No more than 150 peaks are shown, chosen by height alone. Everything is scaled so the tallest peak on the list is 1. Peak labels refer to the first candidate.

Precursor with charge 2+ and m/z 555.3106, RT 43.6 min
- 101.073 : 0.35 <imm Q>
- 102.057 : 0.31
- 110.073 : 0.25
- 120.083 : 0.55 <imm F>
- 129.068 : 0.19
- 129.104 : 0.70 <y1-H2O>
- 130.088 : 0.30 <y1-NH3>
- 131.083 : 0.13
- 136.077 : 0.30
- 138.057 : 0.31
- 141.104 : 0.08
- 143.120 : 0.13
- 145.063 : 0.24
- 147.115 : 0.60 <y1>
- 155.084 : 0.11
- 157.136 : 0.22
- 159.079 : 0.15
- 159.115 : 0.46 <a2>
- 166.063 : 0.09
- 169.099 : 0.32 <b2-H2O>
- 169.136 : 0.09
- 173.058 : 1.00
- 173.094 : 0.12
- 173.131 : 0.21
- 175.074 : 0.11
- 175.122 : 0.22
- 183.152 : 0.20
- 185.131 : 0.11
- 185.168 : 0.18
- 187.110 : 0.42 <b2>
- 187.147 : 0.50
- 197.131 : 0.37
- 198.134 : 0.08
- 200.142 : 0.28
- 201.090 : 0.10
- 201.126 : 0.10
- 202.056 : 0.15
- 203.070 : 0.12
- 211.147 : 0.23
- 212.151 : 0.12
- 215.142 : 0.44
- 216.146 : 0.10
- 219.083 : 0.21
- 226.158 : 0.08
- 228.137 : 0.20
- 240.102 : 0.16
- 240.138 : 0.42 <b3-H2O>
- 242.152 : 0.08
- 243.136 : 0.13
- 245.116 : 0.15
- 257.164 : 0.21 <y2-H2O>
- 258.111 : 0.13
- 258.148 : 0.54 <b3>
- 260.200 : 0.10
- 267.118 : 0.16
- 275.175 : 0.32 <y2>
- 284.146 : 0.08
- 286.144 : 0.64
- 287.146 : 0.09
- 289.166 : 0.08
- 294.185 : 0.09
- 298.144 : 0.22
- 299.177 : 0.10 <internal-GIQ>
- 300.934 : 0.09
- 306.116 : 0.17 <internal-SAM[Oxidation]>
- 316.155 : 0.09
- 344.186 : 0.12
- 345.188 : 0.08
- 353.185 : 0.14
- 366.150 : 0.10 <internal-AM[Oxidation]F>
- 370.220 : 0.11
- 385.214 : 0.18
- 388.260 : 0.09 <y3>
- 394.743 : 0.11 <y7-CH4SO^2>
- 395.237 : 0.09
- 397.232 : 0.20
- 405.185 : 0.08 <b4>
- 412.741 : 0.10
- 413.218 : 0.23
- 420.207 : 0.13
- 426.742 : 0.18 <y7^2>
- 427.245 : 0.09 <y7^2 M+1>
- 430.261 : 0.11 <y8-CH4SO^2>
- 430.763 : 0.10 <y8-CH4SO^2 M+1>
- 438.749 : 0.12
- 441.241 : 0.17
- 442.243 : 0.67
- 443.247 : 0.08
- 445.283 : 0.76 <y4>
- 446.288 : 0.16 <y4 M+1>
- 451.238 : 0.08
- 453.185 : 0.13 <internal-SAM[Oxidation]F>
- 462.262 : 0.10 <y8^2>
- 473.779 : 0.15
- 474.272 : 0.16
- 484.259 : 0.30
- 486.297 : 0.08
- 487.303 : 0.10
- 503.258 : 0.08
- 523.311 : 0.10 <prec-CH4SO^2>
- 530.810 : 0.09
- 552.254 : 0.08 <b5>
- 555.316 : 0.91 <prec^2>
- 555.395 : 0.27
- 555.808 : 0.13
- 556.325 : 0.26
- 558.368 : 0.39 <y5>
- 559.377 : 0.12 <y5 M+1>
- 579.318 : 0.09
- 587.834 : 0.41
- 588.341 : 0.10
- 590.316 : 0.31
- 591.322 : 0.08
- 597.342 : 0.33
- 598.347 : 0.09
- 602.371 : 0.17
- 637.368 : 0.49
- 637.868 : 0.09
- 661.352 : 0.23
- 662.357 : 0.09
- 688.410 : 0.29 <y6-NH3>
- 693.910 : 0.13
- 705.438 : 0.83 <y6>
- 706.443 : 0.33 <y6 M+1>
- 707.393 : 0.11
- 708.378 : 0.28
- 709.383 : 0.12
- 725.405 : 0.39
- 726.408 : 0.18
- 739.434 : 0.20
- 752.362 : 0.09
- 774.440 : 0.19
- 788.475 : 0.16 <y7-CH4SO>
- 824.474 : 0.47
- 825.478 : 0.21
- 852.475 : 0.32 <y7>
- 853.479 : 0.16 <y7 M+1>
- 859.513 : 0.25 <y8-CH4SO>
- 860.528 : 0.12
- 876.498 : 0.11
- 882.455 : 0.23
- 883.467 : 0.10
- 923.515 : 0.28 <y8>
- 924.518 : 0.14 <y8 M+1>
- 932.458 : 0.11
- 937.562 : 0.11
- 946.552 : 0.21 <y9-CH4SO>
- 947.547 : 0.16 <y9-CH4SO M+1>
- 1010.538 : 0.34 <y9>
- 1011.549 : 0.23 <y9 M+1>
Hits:
* VSAM[Oxidation]FIGIQK 99%
Modifications: oxidation on M4; Calculated monoisotopic mass: 1108.5951 Da; Precursor mass error: +10.4 ppm; Matched intensity: 39%; Backbone bonds with an ion: 9 of 9; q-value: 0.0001; Order taken from the database: none

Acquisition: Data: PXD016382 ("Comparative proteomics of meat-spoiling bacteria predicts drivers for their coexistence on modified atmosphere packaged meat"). Experimental condition: material: bacterial cells; medium: meat simulation medium; time: exponential growth phase. Protein cleavage by trypsin. Spectra were recorded on Q Exactive HF-X using HCD fragmentation.